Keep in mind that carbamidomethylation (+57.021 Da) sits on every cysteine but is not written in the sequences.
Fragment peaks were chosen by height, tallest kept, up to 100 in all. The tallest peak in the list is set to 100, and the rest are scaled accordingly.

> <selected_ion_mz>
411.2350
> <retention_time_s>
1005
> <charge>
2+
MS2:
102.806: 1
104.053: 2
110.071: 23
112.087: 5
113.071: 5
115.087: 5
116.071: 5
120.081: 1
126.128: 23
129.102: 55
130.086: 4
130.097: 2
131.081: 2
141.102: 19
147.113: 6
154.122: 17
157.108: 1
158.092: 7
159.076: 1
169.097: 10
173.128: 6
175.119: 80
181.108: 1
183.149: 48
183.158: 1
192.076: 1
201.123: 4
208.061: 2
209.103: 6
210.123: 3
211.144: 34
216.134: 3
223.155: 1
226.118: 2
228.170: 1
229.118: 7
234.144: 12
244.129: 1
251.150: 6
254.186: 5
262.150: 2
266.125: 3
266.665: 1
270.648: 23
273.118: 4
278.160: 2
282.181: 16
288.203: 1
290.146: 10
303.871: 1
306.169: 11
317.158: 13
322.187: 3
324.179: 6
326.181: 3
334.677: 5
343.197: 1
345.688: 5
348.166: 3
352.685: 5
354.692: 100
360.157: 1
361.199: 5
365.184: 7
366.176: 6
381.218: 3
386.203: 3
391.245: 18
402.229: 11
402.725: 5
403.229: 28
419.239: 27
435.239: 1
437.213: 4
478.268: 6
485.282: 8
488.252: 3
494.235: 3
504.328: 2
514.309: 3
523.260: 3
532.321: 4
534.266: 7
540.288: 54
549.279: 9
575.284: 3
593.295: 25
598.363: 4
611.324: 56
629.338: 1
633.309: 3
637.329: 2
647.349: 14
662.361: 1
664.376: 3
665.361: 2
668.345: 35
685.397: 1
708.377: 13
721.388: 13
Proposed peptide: IPAHLDR (0.70)
Interpreted peaks: 110.071: Imm-H | 112.087: Imm-R-NH3 | 141.102: int. PA-CO | 157.108: y_1-H2O | 158.092: y_1-NH3 | 169.097: int. PA | 175.119: y_1 | 181.108: int. AH-CO | 183.149: a_2 | 201.123: int. LD-CO | 209.103: int. AH | 210.123: b_4(2+) | 211.144: b_2 | 223.155: int. HL-CO | 229.118: int. LD | 251.150: int. HL | 254.186: a_3 | 266.665: b_5(2+) | 270.648: y_4(2+) | 273.118: y_2-NH3 | 282.181: b_3 | 290.146: y_2 | 306.169: y_5(2+) | 322.187: int. AHL | 324.179: b_6(2+) | 345.688: y_6-H2O(2+) | 354.692: y_6(2+) | 366.176: int. HLD | 386.203: y_3-NH3 | 391.245: a_4 | 402.229: p-H2O(2+) | 402.725: p-NH3(2+) | 403.229: y_3 | 419.239: b_4 | 437.213: int. AHLD | 504.328: a_5 | 514.309: b_5-H2O | 523.260: y_4-NH3 | 532.321: b_5 | 534.266: int. PAHLD | 540.288: y_4 | 611.324: y_5 | 629.338: b_6-H2O | 647.349: b_6 | 708.377: y_6

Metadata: The biological material was derived from Homo sapiens. Sample conditions: material: right atrium biopsy; clinical group: mitral valve regurgitation; fraction: 2. Enzymatic digestion was performed using trypsin. Note that the data were acquired on Q Exactive with HCD fragmentation.